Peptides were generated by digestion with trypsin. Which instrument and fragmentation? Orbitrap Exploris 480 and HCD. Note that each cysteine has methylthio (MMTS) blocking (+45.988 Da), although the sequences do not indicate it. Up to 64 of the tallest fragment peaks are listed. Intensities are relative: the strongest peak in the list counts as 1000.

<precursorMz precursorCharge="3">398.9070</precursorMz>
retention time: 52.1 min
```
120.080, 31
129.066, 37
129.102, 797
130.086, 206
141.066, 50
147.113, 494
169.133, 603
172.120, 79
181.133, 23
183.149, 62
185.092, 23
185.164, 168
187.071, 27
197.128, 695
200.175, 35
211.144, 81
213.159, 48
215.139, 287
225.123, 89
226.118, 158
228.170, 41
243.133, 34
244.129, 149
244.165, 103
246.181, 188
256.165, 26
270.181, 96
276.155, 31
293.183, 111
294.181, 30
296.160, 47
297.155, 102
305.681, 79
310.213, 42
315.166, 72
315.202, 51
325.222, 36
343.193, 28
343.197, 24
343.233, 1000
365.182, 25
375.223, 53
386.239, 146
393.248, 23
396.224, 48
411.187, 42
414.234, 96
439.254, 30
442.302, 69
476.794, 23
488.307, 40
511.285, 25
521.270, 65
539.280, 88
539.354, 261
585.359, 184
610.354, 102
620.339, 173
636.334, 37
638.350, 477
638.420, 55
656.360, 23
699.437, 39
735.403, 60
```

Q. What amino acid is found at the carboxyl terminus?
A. Lysine (K).

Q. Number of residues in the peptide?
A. It has 11 residues.

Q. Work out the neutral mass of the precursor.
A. 1193.699 Da, i.e. (m/z − 1.00728) × 3.

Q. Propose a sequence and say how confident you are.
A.
  ELADKVPVPVK 0.99

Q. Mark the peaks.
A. y1 = 147.113, y2 = 246.181, y3 = 343.233, y3²⁺ = 172.120, y4 = 442.302, y5 = 539.354, y5²⁺ = 270.181, y6 = 638.420, y9²⁺ = 476.794, b2 = 243.133, b6 = 656.360, y1-H2O = 129.102, y1-NH3 = 130.086, y2-H2O = 228.170, y3-H2O = 325.222, b2-H2O = 225.123, b3-H2O = 296.160, b4-H2O = 411.187, b5-H2O = 539.280, b6-H2O = 638.350, b7-H2O = 735.403, a2 = 215.139, internal VP-CO = 169.133, internal AD = 187.071, internal VP = 197.128, internal DK = 244.129, internal PVP = 294.181, internal ADK = 315.166, internal DKV = 343.197, internal VPVP = 393.248, internal ADKV = 414.234

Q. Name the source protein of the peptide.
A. Uncharacterized protein (AXG93_1409s1230, A0A176WKT2), residues 622 to 632.

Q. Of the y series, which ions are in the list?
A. y1, y2, y3, y4, y5, y6 and y9.

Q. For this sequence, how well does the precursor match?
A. Calculation gives m/z 398.9079, hence an error of -2.3 ppm.